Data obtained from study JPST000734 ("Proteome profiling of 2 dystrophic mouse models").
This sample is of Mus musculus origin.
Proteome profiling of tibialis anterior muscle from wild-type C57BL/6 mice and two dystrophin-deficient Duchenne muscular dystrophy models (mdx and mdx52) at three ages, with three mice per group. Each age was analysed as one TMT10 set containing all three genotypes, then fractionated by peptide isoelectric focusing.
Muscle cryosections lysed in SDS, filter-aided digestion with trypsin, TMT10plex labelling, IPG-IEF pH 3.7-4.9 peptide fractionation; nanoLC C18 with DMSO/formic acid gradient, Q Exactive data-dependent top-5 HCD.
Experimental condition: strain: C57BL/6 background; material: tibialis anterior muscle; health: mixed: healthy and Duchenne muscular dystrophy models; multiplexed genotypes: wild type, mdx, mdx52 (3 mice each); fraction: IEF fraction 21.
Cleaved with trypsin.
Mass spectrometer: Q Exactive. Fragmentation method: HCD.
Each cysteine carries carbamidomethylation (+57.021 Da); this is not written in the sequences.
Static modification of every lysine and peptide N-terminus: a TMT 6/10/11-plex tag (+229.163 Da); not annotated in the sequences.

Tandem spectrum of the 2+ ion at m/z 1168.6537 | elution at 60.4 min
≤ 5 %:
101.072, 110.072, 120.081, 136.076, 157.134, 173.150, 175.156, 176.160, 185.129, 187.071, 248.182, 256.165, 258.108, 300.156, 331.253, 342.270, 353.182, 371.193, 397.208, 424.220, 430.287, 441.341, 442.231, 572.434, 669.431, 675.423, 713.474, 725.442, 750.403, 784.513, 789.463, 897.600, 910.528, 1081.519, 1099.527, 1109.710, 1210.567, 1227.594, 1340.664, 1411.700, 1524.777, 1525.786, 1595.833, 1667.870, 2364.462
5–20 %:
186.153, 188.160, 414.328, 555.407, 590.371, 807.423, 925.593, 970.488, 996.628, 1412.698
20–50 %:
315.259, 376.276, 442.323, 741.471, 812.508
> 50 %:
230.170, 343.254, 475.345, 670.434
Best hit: LVLDAALALQEYGCDVK, high
Mods: only the fixed ones
Formula: C99[13C]8H176N22[15N]2O31S
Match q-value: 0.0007
From protein: Alpha-1,3/1,6-mannosyltransferase ALG2 (Alg2, Q9DBE8)
Position in protein: 32-48
Protein's organism: Mus musculus
Measured neutral mass: 2335.293 Da
Order taken from the database: none
Peak identities: intact tag (230.170), b(1) (343.254), b(4) (670.434), y(2) (475.345), b(2) (442.323), y(1) (376.276), b(6) (812.508), b(5) (741.471), a(1) (315.259), b(7) (925.593), b(3) (555.407), b(8) (996.628), a(2) (414.328), y(6) (970.488), y(5) (807.423), y(3) (590.371), y(10) M+1 (1412.698), Imm-Y (136.076), y(10) (1411.700), y(7) (1099.527), y(4) (750.403), a(7) (897.600), y(9) (1340.664), a(6) (784.513), y(8)-NH3 (1210.567), b(9) (1109.710), int QE (258.108), int AL-CO (157.134), int LQE-H2O (353.182), y(8) (1227.594), a(5) (713.474), int LQE (371.193), int AL (185.129), int ALQE (442.231), Imm-Q (101.072), int AAL (256.165), y(12) (1595.833), int DA (187.071), int LDA (300.156), y(7)-H2O (1081.519)